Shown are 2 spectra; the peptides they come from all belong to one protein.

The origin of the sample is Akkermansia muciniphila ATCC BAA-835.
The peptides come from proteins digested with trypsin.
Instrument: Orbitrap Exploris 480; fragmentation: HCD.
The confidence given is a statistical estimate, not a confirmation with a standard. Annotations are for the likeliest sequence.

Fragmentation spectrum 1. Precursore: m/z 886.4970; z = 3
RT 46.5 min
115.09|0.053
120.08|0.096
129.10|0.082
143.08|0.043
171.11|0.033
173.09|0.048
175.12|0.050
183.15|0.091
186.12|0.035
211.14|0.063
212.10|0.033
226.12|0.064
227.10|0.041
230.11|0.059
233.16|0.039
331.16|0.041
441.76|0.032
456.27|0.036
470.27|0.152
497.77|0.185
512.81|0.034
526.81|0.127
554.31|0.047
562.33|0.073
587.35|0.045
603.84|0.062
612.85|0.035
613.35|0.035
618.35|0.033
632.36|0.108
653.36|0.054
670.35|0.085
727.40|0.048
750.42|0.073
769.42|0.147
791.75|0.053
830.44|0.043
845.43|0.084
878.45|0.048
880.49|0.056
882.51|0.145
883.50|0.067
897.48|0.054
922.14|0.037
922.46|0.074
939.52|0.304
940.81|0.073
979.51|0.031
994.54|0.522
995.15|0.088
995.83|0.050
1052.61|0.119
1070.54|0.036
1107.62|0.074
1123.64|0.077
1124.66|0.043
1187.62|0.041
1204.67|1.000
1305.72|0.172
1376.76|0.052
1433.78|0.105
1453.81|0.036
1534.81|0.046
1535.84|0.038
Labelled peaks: 115.09 = a2, 120.08 = immonium F, 143.08 = b2, 171.11 = int(LG), 173.09 = int(AT), 175.12 = y1, 183.15 = int(PL-CO), 186.12 = int(GK), 211.14 = int(PL), 212.10 = int(ATG-H2O), 230.11 = int(ATG), 331.16 = int(TGAT), 441.76 = b9^2, 470.27 = b10^2, 497.77 = y8^2, 526.81 = b11^2, 554.31 = y9^2, 562.33 = b12^2, 587.35 = y5, 603.84 = b13-H2O^2, 612.85 = b13^2, 613.35 = b13^2+i, 632.36 = b14-H2O^2, 653.36 = y11^2, 670.35 = b7, 727.40 = b16^2, 750.42 = y6, 769.42 = b8, 880.49 = precursor-H2O^3, 882.51 = b9, 897.48 = y7, 939.52 = b10, 994.54 = y8, 1052.61 = b11, 1107.62 = y9, 1123.64 = b12, 1204.67 = y10, 1305.72 = y11, 1376.76 = y12, 1433.78 = y13, 1453.81 = b16, 1534.81 = y14
Best candidate: AAEGKNVVLGLATGATPLPFYAELVR
Estimated probability: 99%
Competing matches: none close

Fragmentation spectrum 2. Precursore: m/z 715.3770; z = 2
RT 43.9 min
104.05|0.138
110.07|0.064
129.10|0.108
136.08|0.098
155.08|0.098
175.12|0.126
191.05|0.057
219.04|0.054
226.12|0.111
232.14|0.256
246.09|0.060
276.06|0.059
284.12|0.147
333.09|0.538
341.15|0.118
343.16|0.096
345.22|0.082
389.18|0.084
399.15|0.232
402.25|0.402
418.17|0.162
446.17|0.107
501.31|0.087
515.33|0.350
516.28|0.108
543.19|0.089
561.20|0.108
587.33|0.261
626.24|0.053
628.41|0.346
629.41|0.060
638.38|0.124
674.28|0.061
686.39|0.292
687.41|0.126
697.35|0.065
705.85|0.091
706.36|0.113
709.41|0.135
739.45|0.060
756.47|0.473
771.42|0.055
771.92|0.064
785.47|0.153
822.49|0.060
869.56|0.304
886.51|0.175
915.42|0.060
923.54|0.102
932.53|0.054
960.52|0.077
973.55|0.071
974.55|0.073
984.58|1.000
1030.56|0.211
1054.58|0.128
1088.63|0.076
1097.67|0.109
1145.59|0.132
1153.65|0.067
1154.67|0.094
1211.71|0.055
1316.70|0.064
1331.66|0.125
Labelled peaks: 175.12 = y1, 191.05 = a2, 219.04 = b2, 232.14 = y2, 276.06 = b3, 333.09 = b4, 343.16 = int(GGID), 345.22 = y3, 402.25 = y4, 418.17 = a5, 446.17 = b5, 515.33 = y5, 543.19 = b6-H2O, 561.20 = b6, 628.41 = y6, 674.28 = b7, 739.45 = y7-NH3, 756.47 = y7, 869.56 = y8, 915.42 = b9, 984.58 = y9, 1097.67 = y10, 1211.71 = y12
Best candidate: DCGGIDLQILGIGR
Estimated probability: 99%
Competing matches: none close
Probable co-eluting peptide: MNNNSSSTRLPIPQYVMTLAHAAALR, charge 4, m/z 714.87; its peaks: 246.09 = b2, 501.31 = y5, 638.38 = y6, 709.41 = y7, 822.49 = y8, 923.54 = y9, 1054.58 = y10, 1153.65 = y11

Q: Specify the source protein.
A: Glucosamine-6-phosphate deaminase (nagB, B2UN29).

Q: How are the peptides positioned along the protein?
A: AAEGKNVVLGLATGATPLPFYAELVR (84-109), DCGGIDLQILGIGR (184-197).

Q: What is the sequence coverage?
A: 13% (40 of 303 residues).